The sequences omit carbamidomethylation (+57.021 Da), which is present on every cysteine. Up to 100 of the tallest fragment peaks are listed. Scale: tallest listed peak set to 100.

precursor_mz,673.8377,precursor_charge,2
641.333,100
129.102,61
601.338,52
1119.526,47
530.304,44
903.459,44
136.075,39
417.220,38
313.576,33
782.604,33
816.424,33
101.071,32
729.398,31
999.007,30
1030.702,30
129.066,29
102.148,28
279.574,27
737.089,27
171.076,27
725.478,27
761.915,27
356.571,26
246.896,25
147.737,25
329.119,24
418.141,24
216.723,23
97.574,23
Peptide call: GAVTDSSQALANGR
Match confidence: 99%
Modifications: none; Monoisotopic mass: 1345.6586 Da; Precursor mass error: +1.7 ppm; Matched intensity: 35%; Protein: Uncharacterized protein (RRG08_036876, A0AAE1AZJ1); Location: 1324-1337; Taxon: Elysia crispata
Ions assigned: 417.220 is y(4), 530.304 is y(5), 601.338 is y(6), 729.398 is y(7), 816.424 is y(8), 903.459 is y(9), 1119.526 is y(11), 129.066 is b(2), 101.071 is a(2)

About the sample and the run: The sample is from Elysia crispata. Digestion: trypsin. Acquisition: HCD on Q Exactive.